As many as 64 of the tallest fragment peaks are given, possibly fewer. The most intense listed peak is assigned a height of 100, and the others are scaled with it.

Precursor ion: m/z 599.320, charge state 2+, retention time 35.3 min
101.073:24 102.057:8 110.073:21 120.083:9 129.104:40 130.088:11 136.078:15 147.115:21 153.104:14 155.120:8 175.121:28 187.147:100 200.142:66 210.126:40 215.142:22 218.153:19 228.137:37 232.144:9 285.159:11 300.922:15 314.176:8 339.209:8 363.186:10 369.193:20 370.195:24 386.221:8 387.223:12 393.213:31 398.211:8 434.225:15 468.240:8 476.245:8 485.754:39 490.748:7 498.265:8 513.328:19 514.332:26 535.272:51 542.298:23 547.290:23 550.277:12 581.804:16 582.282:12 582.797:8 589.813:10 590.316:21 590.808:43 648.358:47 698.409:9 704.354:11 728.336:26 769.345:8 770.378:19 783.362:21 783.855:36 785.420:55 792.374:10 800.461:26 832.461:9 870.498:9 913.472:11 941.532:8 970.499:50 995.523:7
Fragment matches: 101.073 is imm Q, 110.073 is imm H, 175.121 is y1, 187.147 is int LT-CO, 200.142 is a2, 210.126 is b2-H2O, 215.142 is int LT, 228.137 is b2, 232.144 is y2, 285.159 is b3, 363.186 is y3, 393.213 is y7^2+, 434.225 is y4, 485.754 is y9^2+, 535.272 is y5, 542.298 is y10^2+, 550.277 is b5, 590.316 is parent-H2O^2+, 590.808 is parent-NH3^2+, 648.358 is y6, 785.420 is y7, 913.472 is y8, 970.499 is y9
Putative peptide: NLGQHLTAMGR
Match probability: 99%
Molecular formula: C49H84N18O15S
Theoretical neutral mass: 1196.6084 Da

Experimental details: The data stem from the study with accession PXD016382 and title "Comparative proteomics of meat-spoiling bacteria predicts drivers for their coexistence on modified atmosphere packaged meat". Proteins were cut into peptides with trypsin. MS/MS on Q Exactive HF-X, fragmentation by HCD.